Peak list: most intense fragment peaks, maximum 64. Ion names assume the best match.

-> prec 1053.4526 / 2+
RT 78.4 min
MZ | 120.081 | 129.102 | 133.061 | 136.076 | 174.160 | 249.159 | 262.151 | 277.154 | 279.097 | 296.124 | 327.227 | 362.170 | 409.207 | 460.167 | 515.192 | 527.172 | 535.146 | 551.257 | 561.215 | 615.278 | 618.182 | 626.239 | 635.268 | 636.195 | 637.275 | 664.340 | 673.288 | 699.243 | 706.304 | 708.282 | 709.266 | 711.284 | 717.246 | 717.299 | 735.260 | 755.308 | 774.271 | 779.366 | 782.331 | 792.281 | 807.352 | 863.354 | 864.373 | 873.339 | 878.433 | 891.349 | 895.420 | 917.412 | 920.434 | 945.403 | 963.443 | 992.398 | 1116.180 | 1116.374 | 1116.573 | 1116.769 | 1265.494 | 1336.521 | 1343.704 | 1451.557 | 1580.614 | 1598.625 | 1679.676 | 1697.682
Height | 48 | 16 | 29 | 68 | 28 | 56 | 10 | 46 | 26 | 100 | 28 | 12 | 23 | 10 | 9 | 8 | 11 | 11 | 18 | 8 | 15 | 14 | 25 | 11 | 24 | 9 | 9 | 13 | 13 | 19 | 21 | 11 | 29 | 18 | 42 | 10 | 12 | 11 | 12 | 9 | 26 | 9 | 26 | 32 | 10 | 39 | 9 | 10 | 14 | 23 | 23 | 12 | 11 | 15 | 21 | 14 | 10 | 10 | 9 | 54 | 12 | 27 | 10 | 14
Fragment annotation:
* 133.061 = y1
* 296.124 = y2
* 409.207 = y3
* 535.146 = b5
* 636.195 = b6
* 735.260 = b7
* 792.281 = b8
* 891.349 = b9
* 992.398 = b10
* 1265.494 = b13
* 1336.521 = b14
* 1451.557 = b15
* 1598.625 = b16
* 1697.682 = b17
* 279.097 = y2-NH3
* 618.182 = b6-H2O
* 717.246 = b7-H2O
* 774.271 = b8-H2O
* 873.339 = b9-H2O
* 1580.614 = b16-H2O
* 1679.676 = b17-H2O
* 863.354 = a9
* 249.159 = int(LY-CO)
* 277.154 = int(LY)
* 362.170 = int(DFV)
* 120.081 = Imm-F
* 136.076 = Imm-Y
Candidate sequences:
1. SDDGC(cam)TVGVTSGEADFVLYN (prob. 0.99)
PTMs: carbamidomethylation on C5
Theoretical neutral mass: 2104.8895 Da
Intensity explained: 58%
Backbone bonds with an ion: 13 of 19
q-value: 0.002
From protein: Secreted beta-glucosidase SUN41 (SUN41, Q59NP5)
Residues: 399-418
Measured neutral mass: 2104.891 Da
Peptide ends: one end was not made by the enzyme
Order taken from the database: S1-C5, S11-E13

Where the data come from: Organism(s): Candida albicans. Experimental condition: strain: SC5314; material: biofilm-derived extracellular vesicles; medium: RPMI 1640 with HEPES; time: 48 h biofilm growth. The protein sample was treated with trypsin for digestion. Measurements were performed with Q Exactive HF as the instrument.